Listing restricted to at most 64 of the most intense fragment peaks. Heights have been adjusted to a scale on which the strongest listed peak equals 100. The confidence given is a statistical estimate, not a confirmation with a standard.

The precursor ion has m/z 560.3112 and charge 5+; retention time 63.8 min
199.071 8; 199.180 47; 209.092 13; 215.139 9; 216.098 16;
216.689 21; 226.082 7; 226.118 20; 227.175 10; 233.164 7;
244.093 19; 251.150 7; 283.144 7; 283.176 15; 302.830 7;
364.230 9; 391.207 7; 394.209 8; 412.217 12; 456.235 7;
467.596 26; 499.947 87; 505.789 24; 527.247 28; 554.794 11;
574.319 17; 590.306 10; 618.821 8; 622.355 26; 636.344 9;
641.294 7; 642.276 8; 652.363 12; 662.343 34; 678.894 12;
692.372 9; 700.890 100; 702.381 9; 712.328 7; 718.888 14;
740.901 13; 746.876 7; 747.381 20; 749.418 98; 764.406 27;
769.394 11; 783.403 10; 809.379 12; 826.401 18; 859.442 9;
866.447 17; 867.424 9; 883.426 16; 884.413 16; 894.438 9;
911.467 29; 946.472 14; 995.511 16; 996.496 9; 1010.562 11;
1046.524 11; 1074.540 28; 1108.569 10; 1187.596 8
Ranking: {"LLQGRPPLDFYPPGVHPSGLVPRER": "90%"}
Share of listed intensity explained: 39%
From protein: Protein PRRC2A (Prrc2a, Q7TSC1)
Position in protein: 734-758
Organism: Mus musculus
Identified fragments: {"700.890": "y13²⁺", "749.418": "y14²⁺", "499.947": "y14³⁺", "199.180": "a2", "467.596": "y13³⁺", "505.789": "y9²⁺", "574.319": "y10²⁺", "740.901": "y14-NH3²⁺", "652.363": "y12²⁺", "227.175": "b2", "692.372": "y13-NH3²⁺", "391.207": "internal PGVH"}

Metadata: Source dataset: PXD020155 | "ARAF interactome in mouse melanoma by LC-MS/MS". organism=Mus musculus. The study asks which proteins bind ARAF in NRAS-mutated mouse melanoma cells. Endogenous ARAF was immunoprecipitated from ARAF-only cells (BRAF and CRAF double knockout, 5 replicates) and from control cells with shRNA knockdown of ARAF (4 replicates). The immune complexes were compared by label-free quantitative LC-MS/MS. The peptides come from proteins digested with trypsin. Setup: Q Exactive HF-X, HCD.